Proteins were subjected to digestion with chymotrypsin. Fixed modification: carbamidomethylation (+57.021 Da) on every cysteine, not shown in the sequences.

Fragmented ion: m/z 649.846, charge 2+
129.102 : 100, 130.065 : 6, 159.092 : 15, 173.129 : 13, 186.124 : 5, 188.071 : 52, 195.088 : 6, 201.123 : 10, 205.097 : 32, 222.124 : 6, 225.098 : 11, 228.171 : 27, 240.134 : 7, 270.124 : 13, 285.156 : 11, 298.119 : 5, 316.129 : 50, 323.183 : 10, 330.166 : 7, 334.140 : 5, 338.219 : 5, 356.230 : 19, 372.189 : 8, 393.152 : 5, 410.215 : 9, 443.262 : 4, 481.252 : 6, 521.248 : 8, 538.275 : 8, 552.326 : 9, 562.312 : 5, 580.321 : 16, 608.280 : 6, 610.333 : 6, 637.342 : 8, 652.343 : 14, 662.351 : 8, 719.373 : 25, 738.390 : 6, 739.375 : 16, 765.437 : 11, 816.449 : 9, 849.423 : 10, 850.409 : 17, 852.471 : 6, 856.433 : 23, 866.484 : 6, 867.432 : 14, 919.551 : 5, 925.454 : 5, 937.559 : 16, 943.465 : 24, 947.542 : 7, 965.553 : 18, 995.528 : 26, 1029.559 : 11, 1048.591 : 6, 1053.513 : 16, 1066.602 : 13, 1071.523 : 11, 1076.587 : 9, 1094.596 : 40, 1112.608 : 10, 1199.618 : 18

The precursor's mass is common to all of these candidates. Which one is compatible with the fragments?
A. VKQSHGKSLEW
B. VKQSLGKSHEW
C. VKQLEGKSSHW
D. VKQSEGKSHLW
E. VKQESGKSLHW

Option: A; peptide: VKQSHGKSLEW. Ion matches (b and y): 17 for A, 11 for B, 7 for C, 9 for D and 7 for E.

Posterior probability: 0.99
Assigned peaks: 316.13 -> y2-18; 1094.60 -> b10; 205.10 -> y1; 228.17 -> b2; 719.37 -> y6; 943.47 -> y8; 856.43 -> y7; 356.23 -> b3; 965.55 -> b9; 1199.62 -> y10; 1053.51 -> y9-18; 937.56 -> a9; 580.32 -> b5; 159.09 -> imm W; 173.13 -> internal SL-28; 1066.60 -> a10; 765.44 -> b7; 1071.52 -> y9; 225.10 -> internal SH; 323.18 -> internal HGK; 201.12 -> internal SL; 552.33 -> a5; 410.22 -> internal SHGK; 1076.59 -> b10-18; 662.35 -> y5; 637.34 -> b6; 947.54 -> b9-18; 330.17 -> internal SLE; 481.25 -> internal KQSH; 852.47 -> b8; 195.09 -> internal HG; 334.14 -> y2; 562.31 -> b5-18; 925.45 -> y8-18; 186.12 -> internal GK; 338.22 -> b3-18; 443.26 -> b4